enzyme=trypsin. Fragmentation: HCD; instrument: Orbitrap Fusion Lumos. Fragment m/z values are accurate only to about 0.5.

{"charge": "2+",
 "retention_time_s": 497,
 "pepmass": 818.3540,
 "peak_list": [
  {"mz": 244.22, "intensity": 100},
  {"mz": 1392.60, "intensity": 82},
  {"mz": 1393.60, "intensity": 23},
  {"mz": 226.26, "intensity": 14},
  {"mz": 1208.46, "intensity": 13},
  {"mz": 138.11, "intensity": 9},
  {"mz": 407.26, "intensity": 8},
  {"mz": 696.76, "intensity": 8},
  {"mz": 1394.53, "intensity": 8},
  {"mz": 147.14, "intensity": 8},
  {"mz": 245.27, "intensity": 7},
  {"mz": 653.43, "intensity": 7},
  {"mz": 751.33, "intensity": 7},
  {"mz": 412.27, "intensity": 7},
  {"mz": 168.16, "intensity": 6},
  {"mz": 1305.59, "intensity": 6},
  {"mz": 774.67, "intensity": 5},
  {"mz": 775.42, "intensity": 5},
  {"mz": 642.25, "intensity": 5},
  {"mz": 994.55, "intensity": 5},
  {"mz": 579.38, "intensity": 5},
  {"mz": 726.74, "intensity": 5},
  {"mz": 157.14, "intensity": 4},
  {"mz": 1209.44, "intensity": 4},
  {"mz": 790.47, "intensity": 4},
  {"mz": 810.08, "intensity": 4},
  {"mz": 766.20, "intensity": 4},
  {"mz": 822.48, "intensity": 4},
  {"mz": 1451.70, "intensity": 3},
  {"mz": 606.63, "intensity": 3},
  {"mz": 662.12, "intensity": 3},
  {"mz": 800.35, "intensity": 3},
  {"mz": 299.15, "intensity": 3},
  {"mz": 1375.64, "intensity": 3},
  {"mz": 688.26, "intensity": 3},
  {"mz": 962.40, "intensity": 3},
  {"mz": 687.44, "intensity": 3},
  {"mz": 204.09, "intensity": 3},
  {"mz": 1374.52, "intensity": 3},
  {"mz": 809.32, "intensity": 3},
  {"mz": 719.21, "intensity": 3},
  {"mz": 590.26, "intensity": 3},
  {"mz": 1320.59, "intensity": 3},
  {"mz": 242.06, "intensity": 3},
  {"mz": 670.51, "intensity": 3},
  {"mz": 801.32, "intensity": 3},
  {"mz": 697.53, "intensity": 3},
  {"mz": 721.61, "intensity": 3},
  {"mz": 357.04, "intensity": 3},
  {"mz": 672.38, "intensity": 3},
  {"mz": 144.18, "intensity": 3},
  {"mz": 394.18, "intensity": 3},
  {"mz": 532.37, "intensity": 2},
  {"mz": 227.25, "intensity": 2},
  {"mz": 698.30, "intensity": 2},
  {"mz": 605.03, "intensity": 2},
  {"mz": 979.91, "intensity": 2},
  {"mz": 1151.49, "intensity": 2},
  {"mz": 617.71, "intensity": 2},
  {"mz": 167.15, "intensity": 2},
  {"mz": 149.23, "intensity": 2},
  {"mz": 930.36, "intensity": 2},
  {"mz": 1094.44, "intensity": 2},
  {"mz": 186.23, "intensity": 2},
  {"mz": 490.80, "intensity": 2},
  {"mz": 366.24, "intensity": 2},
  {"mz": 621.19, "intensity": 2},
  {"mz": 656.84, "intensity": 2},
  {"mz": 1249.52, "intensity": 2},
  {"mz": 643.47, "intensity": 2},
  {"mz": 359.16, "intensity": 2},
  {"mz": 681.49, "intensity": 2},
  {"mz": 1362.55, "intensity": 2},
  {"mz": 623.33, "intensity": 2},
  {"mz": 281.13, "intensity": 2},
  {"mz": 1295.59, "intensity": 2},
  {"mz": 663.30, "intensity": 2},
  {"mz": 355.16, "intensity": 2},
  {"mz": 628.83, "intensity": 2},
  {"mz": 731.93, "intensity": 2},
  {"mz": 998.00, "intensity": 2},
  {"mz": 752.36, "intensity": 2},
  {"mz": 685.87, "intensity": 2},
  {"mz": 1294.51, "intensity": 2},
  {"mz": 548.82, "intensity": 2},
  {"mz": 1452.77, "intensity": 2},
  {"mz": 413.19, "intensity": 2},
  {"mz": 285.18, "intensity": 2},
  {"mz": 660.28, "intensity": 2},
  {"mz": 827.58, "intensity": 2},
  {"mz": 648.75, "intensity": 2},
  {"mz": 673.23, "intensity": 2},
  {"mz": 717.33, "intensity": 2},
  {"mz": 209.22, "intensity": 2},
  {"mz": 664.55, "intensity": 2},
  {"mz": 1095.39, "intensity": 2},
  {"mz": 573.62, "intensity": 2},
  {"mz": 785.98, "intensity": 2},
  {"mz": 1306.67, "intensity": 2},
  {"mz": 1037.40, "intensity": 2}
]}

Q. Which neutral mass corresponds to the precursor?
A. The neutral mass is 1634.693 Da, from (m/z − 1.00728) × 2.

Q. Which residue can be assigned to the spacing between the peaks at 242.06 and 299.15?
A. Here the gap is 57.09, a match for glycine (G) with its residue mass of 57.02.

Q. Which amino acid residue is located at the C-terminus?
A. Lysine, symbol K.

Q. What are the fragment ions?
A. {"147.14": "y1+", "244.22": "y2+", "359.16": "y3+", "822.48": "y7+", "994.55": "y9+", "1451.70": "y15+", "242.06": "b3+", "299.15": "b4+", "642.25": "b8+", "1392.60": "b15+", "696.76": "b15++", "226.26": "y2-H2O+", "1320.59": "y13-NH3+", "167.15": "b2-H2O+", "281.13": "b4-H2O+", "1374.52": "b15-H2O+", "1375.64": "b15-NH3+", "157.14": "a2+", "1249.52": "a14+", "1393.60": "b15+ isotope", "1452.77": "y15+ isotope"}

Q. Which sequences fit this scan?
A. SPGGGGNDGDRGSYDPK
Assignment confidence: 99%

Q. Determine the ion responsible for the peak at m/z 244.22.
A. The m/z 244.22 peak is y2+, meaning the last 2 residues (PK), charge 1+.

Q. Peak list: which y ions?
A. y1, y2, y3, y7, y9 and y15.

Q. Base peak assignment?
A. m/z: 244.22 | Ion: y2+ | Description: the last 2 residues (PK), charge 1+